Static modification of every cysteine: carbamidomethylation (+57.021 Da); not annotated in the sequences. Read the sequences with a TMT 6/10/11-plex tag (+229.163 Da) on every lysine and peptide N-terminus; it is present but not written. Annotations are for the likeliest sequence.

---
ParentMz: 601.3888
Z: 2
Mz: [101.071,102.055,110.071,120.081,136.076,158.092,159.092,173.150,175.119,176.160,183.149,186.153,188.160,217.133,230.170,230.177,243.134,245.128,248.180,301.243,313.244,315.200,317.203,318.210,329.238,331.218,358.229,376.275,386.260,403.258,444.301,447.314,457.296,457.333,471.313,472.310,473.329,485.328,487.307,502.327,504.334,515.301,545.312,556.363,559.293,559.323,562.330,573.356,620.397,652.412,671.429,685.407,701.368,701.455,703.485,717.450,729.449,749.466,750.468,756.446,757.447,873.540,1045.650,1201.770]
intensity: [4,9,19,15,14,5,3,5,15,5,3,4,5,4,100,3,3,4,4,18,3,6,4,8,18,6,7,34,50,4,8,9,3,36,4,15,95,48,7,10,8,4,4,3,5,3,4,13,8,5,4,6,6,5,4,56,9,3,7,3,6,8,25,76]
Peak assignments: 376.28: y1, 473.33: y2, 620.40: y3, 717.45: y4, 873.54: y6, 329.24: b1, 386.26: b2, 485.33: b3, 729.45: b5, 301.24: a1, 457.33: a3, 701.46: a5, 1201.77: prec, 217.13: int. PF-CO, 245.13: int. PF, 120.08: Imm-F, 230.17: tag ion
Best hit: VGVPFPK, fairly confident, 95%
Chemical formula: C53[13C]8H98N10[15N]2O12; Error: -0.5 ppm; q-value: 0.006; Precursor neutral mass: 1200.763 Da; Residues the ladder does not order: none

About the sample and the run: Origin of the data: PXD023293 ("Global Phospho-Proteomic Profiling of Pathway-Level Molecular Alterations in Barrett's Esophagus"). The sample analysed here came from Homo sapiens. The sample: material: esophageal biopsy; multiplexed: Barrett's esophagus, paired adjacent normal and non-Barrett's control biopsies. The protein sample was treated with trypsin for digestion. Data were collected on Q Exactive HF-X. The peak lists were processed by MaxQuant, which moves fragments of known charge to their 1+ m/z.